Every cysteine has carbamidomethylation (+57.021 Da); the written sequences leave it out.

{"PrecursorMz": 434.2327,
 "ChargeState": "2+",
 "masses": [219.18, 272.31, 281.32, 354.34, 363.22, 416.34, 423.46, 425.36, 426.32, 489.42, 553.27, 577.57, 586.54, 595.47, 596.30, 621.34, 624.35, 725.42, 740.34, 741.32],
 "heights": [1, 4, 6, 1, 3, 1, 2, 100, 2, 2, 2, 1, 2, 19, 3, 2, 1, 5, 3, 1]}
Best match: AATAYSVGK
Reliability: 90%
Modifications: none
Bond coverage: 2 of 8
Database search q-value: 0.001
Measured neutral mass: 866.451 Da
Residues whose order the peaks leave open: T3-A4, Y5-K9
Fragment assignments: y7 2+ 363.22 | p-H2O 2+ 425.36 | y5 553.27 | y7 725.42

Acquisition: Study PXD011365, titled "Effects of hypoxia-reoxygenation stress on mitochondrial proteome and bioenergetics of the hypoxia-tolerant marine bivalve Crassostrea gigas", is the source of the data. Species: Magallana gigas. Sample details: material: gill mitochondria; extract: phosphoprotein-enriched mitochondrial proteins. Digestion enzyme: trypsin. MS2 resolution: low (0.5 m/z tolerance).